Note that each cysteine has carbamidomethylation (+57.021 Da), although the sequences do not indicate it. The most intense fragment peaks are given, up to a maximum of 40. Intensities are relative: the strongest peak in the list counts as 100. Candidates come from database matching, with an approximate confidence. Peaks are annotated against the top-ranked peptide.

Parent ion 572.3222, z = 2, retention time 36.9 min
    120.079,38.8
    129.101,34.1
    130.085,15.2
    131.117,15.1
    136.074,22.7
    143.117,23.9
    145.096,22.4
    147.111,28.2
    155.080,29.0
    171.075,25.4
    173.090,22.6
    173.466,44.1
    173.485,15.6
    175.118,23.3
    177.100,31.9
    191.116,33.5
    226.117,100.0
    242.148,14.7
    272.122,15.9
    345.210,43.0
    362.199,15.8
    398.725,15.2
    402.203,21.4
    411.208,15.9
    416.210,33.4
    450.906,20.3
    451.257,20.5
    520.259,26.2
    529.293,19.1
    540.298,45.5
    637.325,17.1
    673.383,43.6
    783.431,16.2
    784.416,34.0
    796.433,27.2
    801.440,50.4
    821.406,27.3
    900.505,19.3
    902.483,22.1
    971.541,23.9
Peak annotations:
* 129.101 = y1-H2O+
* 130.085 = y1-NH3+
* 145.096 = a2+
* 147.111 = y1+
* 155.080 = b2-H2O+
* 173.090 = b2+
* 226.117 = b3-H2O+
* 362.199 = y3+
* 673.383 = y6+
* 783.431 = y7-H2O+
* 784.416 = y7-NH3+
* 801.440 = y7+
* 900.505 = y8+
* 971.541 = y9+
Suggested sequence: ATAVQTPLSQK - 0.99
Formula: C49H86N14O17
Explained intensity: 41%
Bond coverage: 6 of 10
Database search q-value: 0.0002
Protein match: Programmed cell death 6-interacting protein (ROHU_020734, A0A498NAQ7)
Protein's organism: Labeo rohita
Measured neutral mass: 1142.630 Da
Order taken from the database: A1-T2, T6-L8, S9-Q10

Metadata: In terms of species, the sample is from Labeo rohita. The sample: material: intestine tissue; treatment: vehicle (PBS injection); time: 48 hours post infection. Protein digestion was performed with trypsin. The peptide ions were fragmented by HCD; the mass spectrometer was Orbitrap Fusion.